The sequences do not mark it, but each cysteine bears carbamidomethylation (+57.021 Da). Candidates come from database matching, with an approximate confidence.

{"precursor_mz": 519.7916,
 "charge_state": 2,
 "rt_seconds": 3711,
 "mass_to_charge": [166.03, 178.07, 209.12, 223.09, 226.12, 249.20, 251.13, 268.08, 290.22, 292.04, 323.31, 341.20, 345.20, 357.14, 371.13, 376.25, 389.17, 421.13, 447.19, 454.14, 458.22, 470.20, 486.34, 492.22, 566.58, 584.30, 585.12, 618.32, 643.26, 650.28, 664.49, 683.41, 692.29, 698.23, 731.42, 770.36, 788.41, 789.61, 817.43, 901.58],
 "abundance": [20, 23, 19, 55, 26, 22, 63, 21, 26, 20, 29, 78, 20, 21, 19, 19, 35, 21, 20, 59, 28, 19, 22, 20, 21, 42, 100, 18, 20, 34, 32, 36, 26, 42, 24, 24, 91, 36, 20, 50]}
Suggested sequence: HLGLNDTIR
Posterior probability: 99%
Next best: none found
Modified residues: none
Elemental formula: C44H75N15O14
Calculated mass: 1037.5618 Da
Share of listed intensity explained: 36%
Bonds covered: 6 of 8
Species: Leishmania donovani
Order not fixed by the main ion series: N5-D6, I8-R9
Assignments:
223.09 a2
251.13 b2
290.22 b3-H2O
371.13 y3-H2O
376.25 b7^2+
389.17 y3
421.13 b4
618.32 y5
650.28 b6
731.42 y6
770.36 y7-H2O
788.41 y7
901.58 y8

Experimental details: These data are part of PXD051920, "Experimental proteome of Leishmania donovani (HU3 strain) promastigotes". Organism(s): Leishmania donovani. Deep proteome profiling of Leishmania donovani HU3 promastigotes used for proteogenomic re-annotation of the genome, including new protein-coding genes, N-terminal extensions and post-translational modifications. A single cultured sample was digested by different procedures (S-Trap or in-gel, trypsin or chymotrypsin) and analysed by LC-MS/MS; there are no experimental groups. Experimental condition: strain: HU3; material: promastigote cells; time: mid-logarithmic growth phase; medium: RPMI with 10% fetal bovine serum and hemin. Cleavage enzyme: trypsin. The mass spectrometer was LTQ Orbitrap Velos. MS2 resolution: low (0.5 m/z tolerance).